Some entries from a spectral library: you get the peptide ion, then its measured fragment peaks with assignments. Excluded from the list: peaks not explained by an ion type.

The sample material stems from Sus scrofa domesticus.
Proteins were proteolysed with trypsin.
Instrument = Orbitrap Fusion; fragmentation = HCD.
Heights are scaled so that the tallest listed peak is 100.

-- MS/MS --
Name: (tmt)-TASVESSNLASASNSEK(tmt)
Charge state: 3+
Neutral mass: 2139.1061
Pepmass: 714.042
mass/charge	I	Annotation
102.055	24	immonium E
230.170	100	intact tag
289.115	6	SSN internal
376.275	75	y1
402.252	6	b2
471.276	6	b3-H2O
489.287	15	b3
505.319	15	y2
559.798	18	y9-NH3^2
570.348	7	b4-H2O
574.339	7	y3-H2O
588.355	28	b4
592.349	23	y3
706.392	21	y4
717.397	46	b5
786.420	10	b6-H2O
793.425	35	y5
804.425	16	b6
846.453	6	y6-H2O
847.436	7	y6-NH3
864.459	14	y6
873.452	17	b7-H2O
891.458	12	b7
933.484	5	y7-H2O
934.469	10	y7-NH3
951.492	31	y7
987.489	8	b8-H2O
1005.504	54	b8
1022.529	15	y8
Match probability: 99%